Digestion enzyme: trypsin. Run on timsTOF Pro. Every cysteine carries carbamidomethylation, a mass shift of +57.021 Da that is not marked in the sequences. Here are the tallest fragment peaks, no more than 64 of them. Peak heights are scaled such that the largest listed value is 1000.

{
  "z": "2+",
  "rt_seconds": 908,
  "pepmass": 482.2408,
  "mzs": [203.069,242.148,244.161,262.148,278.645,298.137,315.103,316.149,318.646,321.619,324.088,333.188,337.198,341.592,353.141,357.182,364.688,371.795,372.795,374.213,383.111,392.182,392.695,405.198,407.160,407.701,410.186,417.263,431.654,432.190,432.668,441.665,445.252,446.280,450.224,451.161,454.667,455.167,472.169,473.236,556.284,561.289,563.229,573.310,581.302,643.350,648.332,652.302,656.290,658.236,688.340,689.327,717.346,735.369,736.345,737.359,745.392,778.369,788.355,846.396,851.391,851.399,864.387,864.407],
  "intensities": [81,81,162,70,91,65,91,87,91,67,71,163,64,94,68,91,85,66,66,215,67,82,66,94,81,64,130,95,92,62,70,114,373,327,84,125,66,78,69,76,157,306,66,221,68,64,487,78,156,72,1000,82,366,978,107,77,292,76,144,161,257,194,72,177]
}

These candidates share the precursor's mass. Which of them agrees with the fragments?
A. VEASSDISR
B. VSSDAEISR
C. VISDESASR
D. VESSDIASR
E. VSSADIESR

Candidate D, VESSDIASR.

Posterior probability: 99%
What each peak is:
mz,ion
262.148,y2
333.188,y3
446.280,y4
561.289,y5
648.332,y6
735.369,y7
864.407,y8
316.149,b3
717.346,y7-H2O
846.396,y8-H2O
298.137,b3-H2O
473.236,precursor-H2O(2+)